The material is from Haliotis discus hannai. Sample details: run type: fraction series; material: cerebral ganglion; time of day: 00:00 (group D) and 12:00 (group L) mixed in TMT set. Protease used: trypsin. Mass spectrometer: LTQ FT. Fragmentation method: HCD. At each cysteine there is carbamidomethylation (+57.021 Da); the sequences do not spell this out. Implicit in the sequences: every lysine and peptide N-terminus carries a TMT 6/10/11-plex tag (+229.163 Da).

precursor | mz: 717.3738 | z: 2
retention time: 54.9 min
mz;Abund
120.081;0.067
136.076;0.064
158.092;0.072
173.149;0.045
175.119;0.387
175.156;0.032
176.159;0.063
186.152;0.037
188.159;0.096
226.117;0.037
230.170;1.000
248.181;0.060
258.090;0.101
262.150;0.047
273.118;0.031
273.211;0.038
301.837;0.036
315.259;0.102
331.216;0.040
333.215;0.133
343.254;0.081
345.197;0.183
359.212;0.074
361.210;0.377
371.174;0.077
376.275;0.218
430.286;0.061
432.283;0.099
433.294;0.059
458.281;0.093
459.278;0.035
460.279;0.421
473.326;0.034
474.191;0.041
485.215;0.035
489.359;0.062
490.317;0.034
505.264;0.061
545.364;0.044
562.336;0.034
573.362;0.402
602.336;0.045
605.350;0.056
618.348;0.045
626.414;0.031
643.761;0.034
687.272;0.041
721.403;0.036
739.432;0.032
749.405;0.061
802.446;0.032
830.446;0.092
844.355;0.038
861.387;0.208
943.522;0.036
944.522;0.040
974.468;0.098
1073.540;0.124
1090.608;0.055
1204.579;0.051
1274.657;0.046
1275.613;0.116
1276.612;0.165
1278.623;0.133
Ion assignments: 175.119 (y1 +R); 861.387 (y7); 974.468 (y8 +L); 1073.540 (y9 +V); 361.210 (b1 +M); 460.279 (b2 +V); 573.362 (b3 +L); 830.446 (b5 +PC); 943.522 (b6 +I); 158.092 (y1-NH3); 273.118 (y2-NH3); 474.191 (y4-NH3); 844.355 (y7-NH3); 333.215 (a1); 432.283 (a2); 545.364 (a3); 802.446 (a5); 371.174 (int(LPC)); 485.215 (int(PCIN)); 687.272 (int(PCINSD)); 230.170 (tag ion); 944.522 (b6 isotope)
ID: MVLPCINSDR
Reliability: almost certain
Modifications: only the fixed ones
Calculated mass: 1432.7369 Da
Explained intensity: 58%
Protein match: Methanethiol oxidase (D2JPI4)
Protein positions: 119-128
Neutral mass: 1432.733 Da